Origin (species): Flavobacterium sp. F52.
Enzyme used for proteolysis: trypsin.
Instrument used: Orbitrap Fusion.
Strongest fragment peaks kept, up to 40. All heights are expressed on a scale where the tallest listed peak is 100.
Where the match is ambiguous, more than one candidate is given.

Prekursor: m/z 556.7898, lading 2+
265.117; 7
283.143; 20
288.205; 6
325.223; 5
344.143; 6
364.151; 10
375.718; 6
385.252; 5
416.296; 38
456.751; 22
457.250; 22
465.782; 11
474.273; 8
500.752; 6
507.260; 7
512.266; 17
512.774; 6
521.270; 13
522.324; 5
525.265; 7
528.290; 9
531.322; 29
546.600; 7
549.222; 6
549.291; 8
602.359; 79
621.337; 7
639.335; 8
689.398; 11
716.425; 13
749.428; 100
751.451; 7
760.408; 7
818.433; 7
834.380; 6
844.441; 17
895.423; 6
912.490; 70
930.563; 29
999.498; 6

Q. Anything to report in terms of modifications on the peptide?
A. None.

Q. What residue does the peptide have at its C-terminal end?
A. Residue: lysine (K).

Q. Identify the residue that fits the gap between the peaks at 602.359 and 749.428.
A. A residue mass of 147.068, that of phenylalanine (F), matches the observed gap of 147.069.

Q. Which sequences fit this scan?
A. {"AEYFADIRK": "99%"}

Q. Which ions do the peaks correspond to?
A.
364.15  b3
416.30  y3
456.75  y7(2+)
457.25  y7(2+) iso1
512.27  y8-18(2+)
521.27  y8(2+)
531.32  y4
602.36  y5
749.43  y6
912.49  y7

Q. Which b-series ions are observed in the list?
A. b3.

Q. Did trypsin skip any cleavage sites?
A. 1, on the C-terminal side of R8.